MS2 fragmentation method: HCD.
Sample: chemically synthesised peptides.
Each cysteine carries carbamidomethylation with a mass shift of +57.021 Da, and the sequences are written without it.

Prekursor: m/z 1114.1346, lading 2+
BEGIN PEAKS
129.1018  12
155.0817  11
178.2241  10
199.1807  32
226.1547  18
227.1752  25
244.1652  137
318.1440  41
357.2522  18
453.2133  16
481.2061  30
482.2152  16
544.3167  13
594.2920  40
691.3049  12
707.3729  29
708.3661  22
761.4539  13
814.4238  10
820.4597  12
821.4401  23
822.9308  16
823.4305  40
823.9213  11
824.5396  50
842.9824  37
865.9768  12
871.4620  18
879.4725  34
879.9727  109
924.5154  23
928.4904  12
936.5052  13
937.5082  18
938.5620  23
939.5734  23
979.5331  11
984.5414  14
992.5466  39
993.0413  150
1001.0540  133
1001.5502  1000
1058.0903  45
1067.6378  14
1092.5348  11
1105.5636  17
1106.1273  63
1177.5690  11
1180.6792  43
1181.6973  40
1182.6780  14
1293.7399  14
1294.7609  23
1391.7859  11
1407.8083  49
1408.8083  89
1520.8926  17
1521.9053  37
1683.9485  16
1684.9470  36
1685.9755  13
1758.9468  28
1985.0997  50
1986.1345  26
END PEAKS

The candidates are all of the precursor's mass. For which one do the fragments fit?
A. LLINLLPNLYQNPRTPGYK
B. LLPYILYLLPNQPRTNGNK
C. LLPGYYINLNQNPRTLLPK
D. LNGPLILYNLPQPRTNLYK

Answer: C

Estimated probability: 0.99
Matched peaks:
| m/z | ion |
|---|---|
| 244.1652 | y2+ |
| 357.2522 | y3+ |
| 824.5396 | y7+ |
| 938.5620 | y8+ |
| 1180.6792 | y10+ |
| 1293.7399 | y11+ |
| 1407.8083 | y12+ |
| 1520.8926 | y13+ |
| 1683.9485 | y14+ |
| 1001.0540 | y17++ |
| 227.1752 | b2+ |
| 544.3167 | b5+ |
| 707.3729 | b6+ |
| 820.4597 | b7+ |
| 879.4725 | b15++ |
| 992.5466 | b17++ |
| 129.1018 | y1-H2O+ |
| 226.1547 | y2-H2O+ |
| 199.1807 | a2+ |
| 318.1440 | int. PGY |
| 481.2061 | int. PGYY |
| 594.2920 | int. PGYYI |
| 939.5734 | y8+ 13C |